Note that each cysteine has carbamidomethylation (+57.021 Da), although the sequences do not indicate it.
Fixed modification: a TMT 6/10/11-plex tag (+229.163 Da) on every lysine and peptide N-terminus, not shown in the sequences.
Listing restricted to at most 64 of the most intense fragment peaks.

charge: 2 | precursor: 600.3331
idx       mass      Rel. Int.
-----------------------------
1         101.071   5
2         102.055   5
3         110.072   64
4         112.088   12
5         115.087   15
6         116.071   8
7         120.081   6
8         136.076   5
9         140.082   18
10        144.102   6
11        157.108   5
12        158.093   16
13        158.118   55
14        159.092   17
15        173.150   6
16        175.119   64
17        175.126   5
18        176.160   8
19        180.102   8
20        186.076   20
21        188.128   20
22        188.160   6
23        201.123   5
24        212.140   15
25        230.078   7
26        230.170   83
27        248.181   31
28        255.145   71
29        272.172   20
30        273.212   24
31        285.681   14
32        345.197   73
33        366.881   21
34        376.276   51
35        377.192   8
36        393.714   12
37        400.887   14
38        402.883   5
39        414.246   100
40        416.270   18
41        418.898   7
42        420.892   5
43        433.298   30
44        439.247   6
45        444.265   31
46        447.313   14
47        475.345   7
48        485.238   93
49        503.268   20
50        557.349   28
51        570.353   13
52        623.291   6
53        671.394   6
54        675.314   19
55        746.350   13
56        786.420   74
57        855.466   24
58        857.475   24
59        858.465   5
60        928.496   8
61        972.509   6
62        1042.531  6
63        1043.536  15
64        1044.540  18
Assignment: DVLNDAAPR [very high, 99%]
Formula: C48[13C]4H87N14[15N]O17; Error: +0.6 ppm; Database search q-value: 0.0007; Species: Mus musculus; Observed mass: 1198.652 Da
Fragment annotation:
- imm R-NH3, 112.088
- y1-H2O, 157.108
- y1-NH3, 158.093
- y1, 175.119
- tag ion, 230.170
- y2-NH3, 255.145
- y2, 272.172
- b1, 345.197
- y4, 414.246
- a2, 416.270
- b2, 444.265
- b3, 557.349
- b4, 671.394
- b5, 786.420
- y8, 855.466
- b7, 928.496

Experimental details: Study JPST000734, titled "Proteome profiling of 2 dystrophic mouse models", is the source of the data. The origin of the sample is Mus musculus. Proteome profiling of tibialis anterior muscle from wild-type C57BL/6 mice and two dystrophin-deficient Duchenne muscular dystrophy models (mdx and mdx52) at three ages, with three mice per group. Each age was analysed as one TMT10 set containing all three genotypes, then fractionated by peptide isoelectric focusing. The sample: strain: C57BL/6 background; material: tibialis anterior muscle; health: mixed: healthy and Duchenne muscular dystrophy models; time: 80 weeks of age; multiplexed genotypes: wild type, mdx, mdx52 (3 mice each); fraction: IEF fraction 19. enzyme=trypsin. Instrument = Q Exactive; fragmentation = HCD.